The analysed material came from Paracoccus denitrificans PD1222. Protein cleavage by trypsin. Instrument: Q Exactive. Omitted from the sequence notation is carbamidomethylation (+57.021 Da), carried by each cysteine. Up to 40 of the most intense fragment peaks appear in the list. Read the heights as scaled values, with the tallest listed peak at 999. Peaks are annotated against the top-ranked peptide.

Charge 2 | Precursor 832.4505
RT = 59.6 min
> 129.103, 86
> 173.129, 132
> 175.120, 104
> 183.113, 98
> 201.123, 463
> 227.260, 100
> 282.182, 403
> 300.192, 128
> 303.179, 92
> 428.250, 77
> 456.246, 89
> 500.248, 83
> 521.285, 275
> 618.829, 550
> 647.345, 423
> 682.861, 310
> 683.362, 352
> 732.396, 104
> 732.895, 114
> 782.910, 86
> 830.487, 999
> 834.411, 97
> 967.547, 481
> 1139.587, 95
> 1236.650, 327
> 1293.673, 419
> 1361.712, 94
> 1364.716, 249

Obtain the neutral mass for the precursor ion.
1662.886 Da, from (m/z − 1.00728) × 2.

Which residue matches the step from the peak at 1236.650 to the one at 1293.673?
The match is glycine (G): gap 57.023, residue mass 57.021.

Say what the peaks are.
173.13 a2
175.12 y1
183.11 b2-H2O
201.12 b2
282.18 b3-H2O
300.19 b3
303.18 y3
428.25 b5
521.29 y5
618.83 y12++
647.35 y13++
682.86 y14++
683.36 y14++ M+1
732.40 y15++
732.90 y15++ M+1
782.91 y16++
830.49 y8
834.41 b9
967.55 y9
1139.59 y11
1236.65 y12
1293.67 y13
1361.71 b14
1364.72 y14

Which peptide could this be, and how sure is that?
{"VTVAGPGDHPLVFAAGR": "near certain, 99%"}

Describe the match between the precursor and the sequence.
Since the calculated m/z is 832.4494, the error works out to +1.4 ppm.

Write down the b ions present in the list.
b2, b3, b5, b9 and b14.

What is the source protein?
Flavin reductase domain protein, FMN-binding protein (Pden_2689, A1B5I2), residues 156 to 172.

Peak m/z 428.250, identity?
You are looking at b5 at m/z 428.250, which corresponds to the first 5 residues (VTVAG), charge 1+.